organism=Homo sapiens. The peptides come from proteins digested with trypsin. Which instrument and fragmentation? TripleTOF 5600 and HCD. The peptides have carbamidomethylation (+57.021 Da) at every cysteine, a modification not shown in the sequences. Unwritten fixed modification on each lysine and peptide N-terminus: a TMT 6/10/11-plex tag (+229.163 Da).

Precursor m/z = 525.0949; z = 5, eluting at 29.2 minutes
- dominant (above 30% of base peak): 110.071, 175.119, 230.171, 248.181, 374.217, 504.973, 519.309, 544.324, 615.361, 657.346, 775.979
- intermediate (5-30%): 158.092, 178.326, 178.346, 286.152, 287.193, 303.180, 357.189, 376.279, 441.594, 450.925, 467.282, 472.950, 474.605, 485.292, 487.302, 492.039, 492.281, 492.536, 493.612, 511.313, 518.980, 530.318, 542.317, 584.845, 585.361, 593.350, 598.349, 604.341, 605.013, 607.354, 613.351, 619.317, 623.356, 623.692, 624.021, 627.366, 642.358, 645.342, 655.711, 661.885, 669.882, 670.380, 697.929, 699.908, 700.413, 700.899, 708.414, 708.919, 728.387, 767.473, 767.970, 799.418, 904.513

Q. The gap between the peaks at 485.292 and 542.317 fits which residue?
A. Gap 57.025: glycine (G), residue mass 57.021.

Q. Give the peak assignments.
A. 175.119 = y1+, 303.180 = y3+, 374.217 = y4+, 487.302 = y5+, 544.324 = y6+, 615.361 = y7+, 669.882 = y12++, 623.356 = y15+++, 655.711 = y16+++, 287.193 = b1+, 485.292 = b3+, 542.317 = b4+, 657.346 = b5+, 584.845 = b8++, 642.358 = b9++, 728.387 = b11++, 605.013 = b12+++, 624.021 = b13+++, 158.092 = y1-NH3+, 286.152 = y3-NH3+, 357.189 = y4-NH3+, 467.282 = b3-H2O+, 530.318 = int GKN(+0.98), 627.366 = int DPGK, 645.342 = int KN(+0.98)GD, 799.418 = int PGKN(+0.98)GD, 110.071 = immonium H, 230.171 = whole tag, 623.692 = y15+++ isotope, 670.380 = y12++ isotope

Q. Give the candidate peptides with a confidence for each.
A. GPTGDPGKN(+0.98)GDKGHAGLAGAR (near certain)

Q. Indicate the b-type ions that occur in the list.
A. b1, b3, b4, b5, b8, b9, b11, b12 and b13.

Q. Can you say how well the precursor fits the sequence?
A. The calculated m/z comes out at 525.0931, for an error of +3.5 ppm.